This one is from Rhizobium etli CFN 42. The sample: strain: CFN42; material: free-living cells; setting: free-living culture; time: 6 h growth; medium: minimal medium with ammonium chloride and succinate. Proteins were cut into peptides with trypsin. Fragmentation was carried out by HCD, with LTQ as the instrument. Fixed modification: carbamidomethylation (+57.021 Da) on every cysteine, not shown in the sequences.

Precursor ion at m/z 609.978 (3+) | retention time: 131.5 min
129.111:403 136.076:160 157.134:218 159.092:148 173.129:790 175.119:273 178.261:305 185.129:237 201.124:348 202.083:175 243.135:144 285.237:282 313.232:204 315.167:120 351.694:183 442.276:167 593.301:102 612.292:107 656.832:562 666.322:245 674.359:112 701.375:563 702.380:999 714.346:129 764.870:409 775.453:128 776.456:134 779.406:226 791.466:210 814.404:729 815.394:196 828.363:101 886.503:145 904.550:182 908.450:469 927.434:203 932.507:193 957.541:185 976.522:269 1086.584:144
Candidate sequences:
* SIVTDWRPGDPVWSGR - 0.90
Elemental formula: C82H122N24O24 | Backbone bonds with an ion: 6 of 15 | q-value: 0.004 | Source protein: propionyl-CoA carboxylase (pccA, Q2K830) | Protein positions: 534-549 | Taxon: Rhizobium etli | Neutral mass: 1826.912 Da | Order taken from the database: S1-I2, W6-D10, P11-G15
Fragment annotation:
- a2, 173.129
- y14^2+, 814.404
- y6, 701.375
- y11^2+, 656.832
- y13^2+, 764.870
- b2, 201.124
- y1, 175.119
- Imm-W, 159.092
- y12^2+, 714.346